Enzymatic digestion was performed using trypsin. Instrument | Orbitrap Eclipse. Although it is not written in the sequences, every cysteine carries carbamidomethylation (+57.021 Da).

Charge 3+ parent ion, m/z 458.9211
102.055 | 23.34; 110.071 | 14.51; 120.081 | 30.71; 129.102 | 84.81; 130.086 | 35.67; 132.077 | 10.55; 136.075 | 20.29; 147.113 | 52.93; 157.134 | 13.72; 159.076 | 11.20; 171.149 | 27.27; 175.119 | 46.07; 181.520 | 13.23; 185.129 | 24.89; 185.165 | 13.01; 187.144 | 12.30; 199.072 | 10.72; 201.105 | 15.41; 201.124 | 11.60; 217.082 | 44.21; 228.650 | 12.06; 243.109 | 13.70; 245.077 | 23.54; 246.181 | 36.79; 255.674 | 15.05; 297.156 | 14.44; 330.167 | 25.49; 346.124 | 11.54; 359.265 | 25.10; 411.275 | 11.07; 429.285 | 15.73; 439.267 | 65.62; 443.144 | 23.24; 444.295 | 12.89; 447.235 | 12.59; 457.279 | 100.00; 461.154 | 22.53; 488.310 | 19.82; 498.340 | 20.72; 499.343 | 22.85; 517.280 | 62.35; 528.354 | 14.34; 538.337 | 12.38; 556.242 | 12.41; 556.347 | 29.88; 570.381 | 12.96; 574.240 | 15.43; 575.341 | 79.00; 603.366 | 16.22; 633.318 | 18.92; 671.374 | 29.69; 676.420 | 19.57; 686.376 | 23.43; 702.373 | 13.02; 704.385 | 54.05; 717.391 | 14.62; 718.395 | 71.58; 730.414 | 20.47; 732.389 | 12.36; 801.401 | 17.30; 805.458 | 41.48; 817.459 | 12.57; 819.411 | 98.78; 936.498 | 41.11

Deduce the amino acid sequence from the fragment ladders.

Precursor at m/z 458.9211 and 3+, hence neutral mass 1373.741 Da.

Stepping through the y ions from the C-terminus, beginning from water plus a proton (19.018):
y1 147.113: +128.095 = K
y2 246.181: +99.068 = V
y3 359.265: +113.084 = L/I
y4 488.310: +129.045 = E
y5 575.341: +87.031 = S
y6 704.385: +129.044 = E
y7 819.411: +115.026 = D
From: last y ion; to: whole peptide (MH+); difference: 555.34 = a gap that this step does not resolve

b ions read from the N-terminal end; the starting point is a proton (1.007):
b? 457.279: +456.272 = a gap that this step does not resolve
b? 556.347: +99.068 = V
b? 671.374: +115.027 = D

Result: [456.272 Da]VDESELVK, incomplete where a mass is shown. Read L as L or I.

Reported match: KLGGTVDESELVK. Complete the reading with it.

456.272 = KLGGT (calculated 456.270)
The whole peptide comes to 1373.740 Da, against 1373.741 measured.

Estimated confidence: 99%
Peak annotations:
immonium E	102.06
y1-H2O	129.10
y1-NH3	130.09
y1	147.11
y2	246.18
internal SEL	330.17
internal ESE	346.12
y3	359.27
a5	429.29
b5-H2O	439.27
b5	457.28
internal DESE	461.15
y4	488.31
a6	528.35
b6-H2O	538.34
b6	556.35
y5	575.34
b7	671.37
y6-H2O	686.38
y6	704.39
y7-H2O	801.40
y7	819.41